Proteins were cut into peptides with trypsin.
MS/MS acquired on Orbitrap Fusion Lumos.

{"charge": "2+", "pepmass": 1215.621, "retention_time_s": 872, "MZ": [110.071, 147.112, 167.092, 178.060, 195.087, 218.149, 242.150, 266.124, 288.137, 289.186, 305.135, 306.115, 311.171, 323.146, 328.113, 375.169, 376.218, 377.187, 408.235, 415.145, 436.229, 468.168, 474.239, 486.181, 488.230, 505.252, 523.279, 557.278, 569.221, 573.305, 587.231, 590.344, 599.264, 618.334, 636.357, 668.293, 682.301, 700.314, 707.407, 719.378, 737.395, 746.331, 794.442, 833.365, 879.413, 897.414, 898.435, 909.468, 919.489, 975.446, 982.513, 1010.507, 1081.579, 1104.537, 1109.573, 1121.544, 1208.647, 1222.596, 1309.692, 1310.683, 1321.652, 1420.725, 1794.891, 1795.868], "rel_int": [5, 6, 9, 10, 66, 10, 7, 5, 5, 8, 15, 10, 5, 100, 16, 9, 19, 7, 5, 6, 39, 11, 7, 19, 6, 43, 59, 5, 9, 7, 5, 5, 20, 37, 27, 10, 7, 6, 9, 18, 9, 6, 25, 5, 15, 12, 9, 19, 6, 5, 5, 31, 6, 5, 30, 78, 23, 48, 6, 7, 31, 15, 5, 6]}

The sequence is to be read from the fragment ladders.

For precursor m/z 1215.621 and charge 2+: neutral mass 2429.227 Da.

y series, C-terminal residue first, counted from water plus a proton (19.018):
y1 147.112: +128.094 = K
y2 218.149: +71.037 = A
y3 289.186: +71.037 = A
y4 376.218: +87.032 = S
y5 523.279: +147.061 = F
y7 707.407: +184.128 = possibly A + L/I
y8 794.442: +87.035 = S
y9 909.468: +115.026 = D
y11 1121.544: +212.076 = possibly D + P
y12 1222.596: +101.052 = T
y13 1321.652: +99.056 = V
y14 1420.725: +99.073 = V
What remains between the final y ion and the whole peptide (MH+)? 1009.51 = an unresolved gap

For the b series, read from the N-terminus and start from a proton (1.007):
b2 195.087: +194.080 = possibly G + H
b3 323.146: +128.059 = Q
b4 436.229: +113.083 = L/I
b 737.395: +301.166 = an unresolved gap
b 897.414: +160.019 = C(+57.02)
b 1010.507: +113.093 = L/I
b 1109.573: +99.066 = V
b 1208.647: +99.074 = V
b 1309.692: +101.045 = T

Reading, N- to C-terminus: <194.080>QL<301.166>C(+57.02)LVVT<212.076>DS<184.128>FSAAK (unresolved stretches are given as masses). Mass does not tell L from I, so L stands for either.

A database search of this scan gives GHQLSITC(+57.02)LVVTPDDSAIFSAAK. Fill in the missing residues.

194.080: GH, 194.080 by calculation
301.166: SIT, 301.164 by calculation
212.076: PD, 212.080 by calculation
184.128: AI, 184.121 by calculation
Whole peptide: calculated 2429.226 Da, measured 2429.227.

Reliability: very strong, 99%
Peak annotations: H immonium = 110.071 | y1 = 147.112 | a2 = 167.092 | b2 = 195.087 | y2 = 218.149 | internal QL = 242.150 | internal HQ = 266.124 | y3 = 289.186 | b3-H2O = 305.135 | b3-NH3 = 306.115 | b3 = 323.146 | internal PDD = 328.113 | internal ITC(+57.02) = 375.169 | y4 = 376.218 | a4 = 408.235 | internal PDDS = 415.145 | b4 = 436.229 | internal TC(+57.02)LV = 474.239 | internal PDDSA = 486.181 | b5-H2O = 505.252 | y5 = 523.279 | internal PDDSAI = 599.264 | b6-H2O = 618.334 | y7 = 707.407 | b7-H2O = 719.378 | b7 = 737.395 | y8 = 794.442 | b8-H2O = 879.413 | b8 = 897.414 | y9 = 909.468 | a9 = 982.513 | b9 = 1010.507 | a10 = 1081.579 | b10 = 1109.573 | y11 = 1121.544 | b11 = 1208.647 | y12 = 1222.596 | b12 = 1309.692 | y13 = 1321.652 | y14 = 1420.725